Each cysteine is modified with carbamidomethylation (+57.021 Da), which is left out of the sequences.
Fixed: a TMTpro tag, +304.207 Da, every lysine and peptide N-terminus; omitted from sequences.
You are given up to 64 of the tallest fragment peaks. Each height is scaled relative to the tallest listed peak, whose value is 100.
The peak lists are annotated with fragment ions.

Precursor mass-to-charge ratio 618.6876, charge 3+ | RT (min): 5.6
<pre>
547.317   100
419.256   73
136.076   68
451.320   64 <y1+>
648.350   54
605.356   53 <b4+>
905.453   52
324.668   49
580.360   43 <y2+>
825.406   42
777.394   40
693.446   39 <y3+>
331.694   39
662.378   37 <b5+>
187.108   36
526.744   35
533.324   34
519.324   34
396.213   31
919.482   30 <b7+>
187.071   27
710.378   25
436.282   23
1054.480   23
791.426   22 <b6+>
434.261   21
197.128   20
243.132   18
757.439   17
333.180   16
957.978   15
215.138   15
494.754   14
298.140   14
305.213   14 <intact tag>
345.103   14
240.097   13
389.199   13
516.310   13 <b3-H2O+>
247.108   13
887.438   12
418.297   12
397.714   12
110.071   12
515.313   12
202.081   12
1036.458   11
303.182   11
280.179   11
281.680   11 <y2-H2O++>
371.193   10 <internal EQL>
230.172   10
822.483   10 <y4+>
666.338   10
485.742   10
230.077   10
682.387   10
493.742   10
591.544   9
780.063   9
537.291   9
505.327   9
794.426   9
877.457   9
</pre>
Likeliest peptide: AASAGEQLELEK (confident)
Modified residues: only the fixed ones | Molecular formula: C68[13C]14H138N16[15N]4O27 | Share of listed intensity explained: 22% | Bonds covered: 8 of 11 | Protein: Serologically defined colon cancer antigen 8 (SDCCAG8, Q86SQ7) | Neutral mass: 1853.041 Da | Residues the ladder does not order: A1-A4

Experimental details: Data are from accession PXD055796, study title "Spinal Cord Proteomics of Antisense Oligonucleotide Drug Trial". Organism: Homo sapiens. Sample details: run type: fraction series; material: spinal cord tissue; extract: high-pH reversed-phase peptide fraction; fraction: 58. The digest was prepared with trypsin. The instrument in this experiment was Orbitrap Astral; ions were fragmented by HCD.